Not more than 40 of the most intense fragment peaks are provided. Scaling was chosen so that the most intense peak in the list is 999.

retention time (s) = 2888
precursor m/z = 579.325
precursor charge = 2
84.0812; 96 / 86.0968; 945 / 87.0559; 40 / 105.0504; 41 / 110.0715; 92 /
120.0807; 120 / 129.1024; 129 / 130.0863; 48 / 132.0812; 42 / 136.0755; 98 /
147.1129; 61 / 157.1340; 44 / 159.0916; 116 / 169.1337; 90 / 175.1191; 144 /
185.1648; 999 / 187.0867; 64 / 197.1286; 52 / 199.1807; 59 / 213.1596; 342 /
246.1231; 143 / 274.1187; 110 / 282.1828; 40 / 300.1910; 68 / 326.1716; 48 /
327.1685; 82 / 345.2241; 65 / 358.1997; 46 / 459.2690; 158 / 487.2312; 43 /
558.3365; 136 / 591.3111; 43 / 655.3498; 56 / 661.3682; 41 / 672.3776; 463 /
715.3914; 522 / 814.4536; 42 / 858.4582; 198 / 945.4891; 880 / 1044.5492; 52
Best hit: LVSWNVNGIR
Confidence: 0.99
Modifications: none
Calculated monoisotopic mass: 1156.6353 Da
Explained intensity: 73%
Bonds covered: 8 of 9
Measured neutral mass: 1156.635 Da
Annotation: [(86.0968, "imm L/I"), (87.0559, "imm N"), (159.0916, "imm W"), (175.1191, "y1"), (185.1648, "a2"), (213.1596, "b2"), (246.1231, "internal SW-CO"), (274.1187, "internal SW"), (282.1828, "b3-H2O"), (300.1910, "b3"), (345.2241, "y3"), (459.2690, "y4"), (487.2312, "internal VSWN"), (558.3365, "y5"), (655.3498, "y6-NH3"), (672.3776, "y6"), (858.4582, "y7"), (945.4891, "y8"), (1044.5492, "y9")]

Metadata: The sample derives from Maribacter sp. MAR_2009_72. Conditions of this sample: strain: MAR_2009_72 (DSM 29384); material: cells; medium: HaHa_100V with 0.3 g/L casamino acids; treatment: galactose; dose: 2 g/L; time: harvest at OD600 0.25. The digest was prepared with trypsin. Data were collected with HCD fragmentation on Q Exactive HF.